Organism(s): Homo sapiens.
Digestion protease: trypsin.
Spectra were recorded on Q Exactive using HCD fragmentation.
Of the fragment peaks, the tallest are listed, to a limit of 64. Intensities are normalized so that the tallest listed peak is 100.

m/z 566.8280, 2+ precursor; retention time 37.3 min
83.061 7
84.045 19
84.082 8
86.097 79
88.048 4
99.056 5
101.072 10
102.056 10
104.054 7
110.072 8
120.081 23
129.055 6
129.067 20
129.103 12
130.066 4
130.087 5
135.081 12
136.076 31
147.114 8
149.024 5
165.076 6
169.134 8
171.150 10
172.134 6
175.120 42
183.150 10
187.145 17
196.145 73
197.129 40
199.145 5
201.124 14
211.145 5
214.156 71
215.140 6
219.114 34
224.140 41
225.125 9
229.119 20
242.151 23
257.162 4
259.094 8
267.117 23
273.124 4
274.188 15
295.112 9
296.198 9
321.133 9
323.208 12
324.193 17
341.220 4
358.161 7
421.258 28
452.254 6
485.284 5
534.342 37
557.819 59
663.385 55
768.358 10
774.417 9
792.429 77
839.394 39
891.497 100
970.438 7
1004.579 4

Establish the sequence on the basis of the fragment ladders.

Since the precursor at m/z 566.8280 has charge 2+, its neutral mass is 1131.641 Da.

y series, read from the C-terminus, starting from water plus a proton (19.018):
y1 175.120: +156.102 = R
y2 274.188: +99.068 = V
y3 421.258: +147.070 = F
y4 534.342: +113.084 = L/I
y5 663.385: +129.043 = E
y6 792.429: +129.044 = E
y7 891.497: +99.068 = V
y8 1004.579: +113.082 = L/I
MH+ - last y ion: 128.07 = Q

b-ion ladder, read starting at the N-terminus, from a single proton (1.007):
b2 242.151: +241.144 = a gap, perhaps L/I + Q
b3 341.220: +99.069 = V

The peptide in the match is QIVEELFVR, at 1131.629 Da by calculation. The ladders do not distinguish L from I.

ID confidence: 99%
Peak identities: y7 = 891.50, imm. L/I = 86.10, y6 = 792.43, a2 = 214.16, prec-18^2 = 557.82, y5 = 663.39, y1 = 175.12, b2-18 = 224.14, y4 = 534.34, y3 = 421.26, b2 = 242.15, imm. F = 120.08, int VE = 229.12, imm. E-18 = 84.05, b3-17 = 324.19, y2 = 274.19, int VE-28 = 201.12, b3-18 = 323.21, a1 = 101.07, imm. E = 102.06, b2-17 = 225.13, y6-18 = 774.42, int EE = 259.09, int VEE = 358.16, b4-18 = 452.25, y2-17 = 257.16, y8 = 1004.58, b3 = 341.22